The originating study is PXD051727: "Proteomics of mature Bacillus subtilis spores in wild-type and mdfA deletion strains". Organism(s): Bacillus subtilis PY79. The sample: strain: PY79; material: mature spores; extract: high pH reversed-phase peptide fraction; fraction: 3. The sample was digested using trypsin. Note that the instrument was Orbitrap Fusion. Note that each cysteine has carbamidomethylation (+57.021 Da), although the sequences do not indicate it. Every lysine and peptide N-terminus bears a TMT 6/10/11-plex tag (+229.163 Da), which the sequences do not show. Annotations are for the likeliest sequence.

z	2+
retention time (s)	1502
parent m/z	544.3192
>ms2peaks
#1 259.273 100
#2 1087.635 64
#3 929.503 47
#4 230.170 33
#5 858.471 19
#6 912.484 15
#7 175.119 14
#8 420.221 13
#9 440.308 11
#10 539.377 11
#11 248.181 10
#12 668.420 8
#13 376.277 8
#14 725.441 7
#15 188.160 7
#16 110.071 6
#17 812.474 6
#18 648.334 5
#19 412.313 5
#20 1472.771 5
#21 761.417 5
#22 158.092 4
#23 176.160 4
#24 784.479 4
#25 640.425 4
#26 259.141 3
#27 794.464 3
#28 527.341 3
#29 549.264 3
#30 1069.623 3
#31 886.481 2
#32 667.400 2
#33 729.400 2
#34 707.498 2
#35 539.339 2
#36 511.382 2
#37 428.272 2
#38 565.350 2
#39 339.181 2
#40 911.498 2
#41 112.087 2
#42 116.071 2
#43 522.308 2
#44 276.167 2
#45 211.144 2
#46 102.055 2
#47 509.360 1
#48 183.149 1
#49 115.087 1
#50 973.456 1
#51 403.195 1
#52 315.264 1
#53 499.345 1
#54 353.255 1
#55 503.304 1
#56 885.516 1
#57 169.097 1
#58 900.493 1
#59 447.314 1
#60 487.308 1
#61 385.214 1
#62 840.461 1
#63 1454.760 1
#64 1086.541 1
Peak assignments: 175.119 -> y1 +R; 276.167 -> y2 +T; 420.221 -> y4 +GS; 549.264 -> y5 +E; 648.334 -> y6 +V; 761.417 -> y7 +I; 440.308 -> b2 +PI; 539.377 -> b3 +V; 668.420 -> b4 +E; 725.441 -> b5 +G; 812.474 -> b6 +S; 158.092 -> y1-NH3; 259.141 -> y2-NH3; 403.195 -> y4-NH3; 794.464 -> b6-H2O; 412.313 -> a2; 511.382 -> a3; 640.425 -> a4; 784.479 -> a6; 1087.635 -> prec; 102.055 -> Imm-E; 112.087 -> Imm-R-NH3; 230.170 -> whole tag
Best hit: PIVEGSTR, confident
Molecular formula: C44[13C]4H83N12[15N]O15
Calculated monoisotopic mass: 1086.6236 Da
Precursor error: +0.2 ppm
Intensity explained: 44%
Backbone bonds with an ion: 7 of 7
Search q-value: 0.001
Observed mass: 1086.624 Da
Peptide ends: one end was not made by the enzyme
Order taken from the database: none